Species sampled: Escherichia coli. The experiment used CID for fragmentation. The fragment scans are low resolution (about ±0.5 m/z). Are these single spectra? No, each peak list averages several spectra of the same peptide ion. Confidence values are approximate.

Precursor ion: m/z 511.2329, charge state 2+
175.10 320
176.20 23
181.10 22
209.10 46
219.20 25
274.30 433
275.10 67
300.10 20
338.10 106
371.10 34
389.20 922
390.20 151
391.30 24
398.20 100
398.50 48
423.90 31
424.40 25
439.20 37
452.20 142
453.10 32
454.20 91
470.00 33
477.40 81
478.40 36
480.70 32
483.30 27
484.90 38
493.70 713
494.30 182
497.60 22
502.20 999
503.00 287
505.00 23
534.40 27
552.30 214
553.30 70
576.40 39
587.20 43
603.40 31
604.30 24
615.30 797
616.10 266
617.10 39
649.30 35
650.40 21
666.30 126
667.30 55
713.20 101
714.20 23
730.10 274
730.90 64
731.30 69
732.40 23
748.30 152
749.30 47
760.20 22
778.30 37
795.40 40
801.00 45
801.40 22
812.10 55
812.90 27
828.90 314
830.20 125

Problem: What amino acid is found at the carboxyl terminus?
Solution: R, arginine.

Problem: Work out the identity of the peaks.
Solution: 175.10 is y1, 209.10 is b2-H2O, 274.30 is y2, 338.10 is b3-H2O, 389.20 is y3, 390.20 is y3 M+1, 398.20 is y6^2+, 452.20 is b4-H2O, 502.20 is precursor-H2O^2+, 552.30 is y4, 553.30 is y4 M+1, 615.30 is b5-H2O, 649.30 is y5-NH3, 666.30 is y5, 667.30 is y5 M+1, 748.30 is b6, 749.30 is b6 M+1, 778.30 is y6-NH3, 795.40 is y6

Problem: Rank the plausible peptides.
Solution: {"EPENYDVR": 0.99}